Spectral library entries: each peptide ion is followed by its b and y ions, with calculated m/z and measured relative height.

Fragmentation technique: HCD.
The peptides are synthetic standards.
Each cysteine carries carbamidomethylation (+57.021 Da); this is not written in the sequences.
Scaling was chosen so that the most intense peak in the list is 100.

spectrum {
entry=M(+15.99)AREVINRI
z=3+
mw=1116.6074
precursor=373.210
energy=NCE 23
MZ,rel. int.,Annotation
132.102,0.6,y1
188.094,0.4,b3++
201.627,0.8,y3++
219.080,0.7,b2
252.615,5.1,b4++
258.169,8.7,y4++
288.203,3.3,y2
302.150,6.3,b5++
307.703,0.7,y5++
375.181,0.7,b3
402.246,100.0,y3
450.275,9.5,y7++
485.793,36.1,y8++
493.764,1.2,b8++
504.223,15.6,b4
515.330,58.2,y4
603.292,34.1,b5
614.398,4.7,y5
716.376,0.7,b6
743.441,1.5,y6
}

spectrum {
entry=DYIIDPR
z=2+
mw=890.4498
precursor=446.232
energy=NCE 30
MZ,rel. int.,Annotation
175.119,3.4,y1
250.645,0.1,y4++
272.172,100.0,y2
279.098,20.8,b2
307.187,0.8,y5++
387.199,2.4,y3
392.182,3.2,b3
500.283,8.5,y4
505.266,0.2,b4
613.367,15.8,y5
776.430,0.1,y6
}

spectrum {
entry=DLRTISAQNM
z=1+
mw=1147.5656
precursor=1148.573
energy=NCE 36
MZ,rel. int.,Annotation
150.058,1.3,y1
229.118,8.7,b2
264.101,5.9,y2
385.219,16.3,b3
392.160,5.5,y3
486.267,7.5,b4
550.229,4.4,y5
599.351,3.6,b5
686.383,3.7,b6
757.420,3.7,b7
885.479,8.8,b8
920.462,4.2,y8
999.522,9.8,b9
1033.546,100.0,y9
}

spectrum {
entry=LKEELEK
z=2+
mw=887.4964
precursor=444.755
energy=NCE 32
MZ,rel. int.,Annotation
147.113,33.4,y1
242.186,10.1,b2
276.155,14.7,y2
388.213,35.5,y6++
389.239,16.5,y3
500.271,5.5,b4
518.282,12.5,y4
647.325,100.0,y5
742.398,5.3,b6
775.420,49.5,y6
}

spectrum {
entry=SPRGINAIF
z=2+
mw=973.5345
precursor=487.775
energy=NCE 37
MZ,rel. int.,Annotation
166.086,31.0,y1
185.092,0.6,b2
279.170,2.7,y2
313.174,5.1,b6++
341.193,2.8,b3
348.693,4.6,b7++
398.215,0.8,b4
511.299,5.8,b5
625.342,37.9,b6
696.379,100.0,b7
809.463,9.7,b8
}

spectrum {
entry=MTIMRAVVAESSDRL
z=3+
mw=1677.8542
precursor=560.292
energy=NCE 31
MZ,rel. int.,Annotation
132.102,34.3,y1
233.095,20.7,b2
288.203,18.4,y2
352.683,7.7,b6++
402.217,11.8,b7++
403.230,11.3,y3
451.751,4.1,b8++
490.262,21.1,y4
577.294,69.7,y5
601.828,7.6,y11++
667.348,36.0,y12++
704.358,26.1,b6
706.337,47.7,y6
723.890,100.0,y13++
774.414,92.4,y14++
777.374,55.7,y7
803.427,54.8,b7
876.442,22.7,y8
902.495,22.2,b8
973.532,10.1,b9
975.511,4.5,y9
}

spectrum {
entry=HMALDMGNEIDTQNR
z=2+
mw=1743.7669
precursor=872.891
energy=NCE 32
MZ,rel. int.,Annotation
175.119,11.7,y1
269.107,100.0,b2
289.162,5.1,y2
340.144,29.6,b3
417.220,3.8,y3
453.228,12.1,b4
518.268,54.4,y4
568.255,18.7,b5
633.295,13.3,y5
699.295,6.5,b6
746.379,12.6,y6
870.360,4.8,b8
875.422,6.1,y7
989.465,4.8,y8
999.402,3.1,b9
1046.486,25.7,y9
1177.527,36.5,y10
1227.513,4.9,b11
1292.554,33.9,y11
1405.638,26.1,y12
1476.675,57.1,y13
1607.715,17.0,y14
}

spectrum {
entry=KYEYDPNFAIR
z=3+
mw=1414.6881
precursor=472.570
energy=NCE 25
MZ,rel. int.,Annotation
144.605,0.3,y2++
175.119,15.9,y1
180.124,0.7,y3++
253.658,11.9,y4++
288.203,52.7,y2
292.166,6.4,b2
292.639,0.3,b4++
310.679,0.5,y5++
350.153,3.8,b5++
359.206,61.8,y6++
359.240,78.9,y3
398.679,4.2,b6++
416.719,1.3,y7++
421.208,21.8,b3
455.701,1.6,b7++
506.309,77.2,y4
529.235,3.0,b8++
564.753,0.2,b9++
584.271,25.6,b4
620.352,24.7,y5
699.298,100.0,b5
717.404,11.3,y6
796.351,5.6,b6
832.431,0.5,y7
910.394,24.3,b7
995.495,0.4,y8
1057.463,0.9,b8
1128.500,0.2,b9
}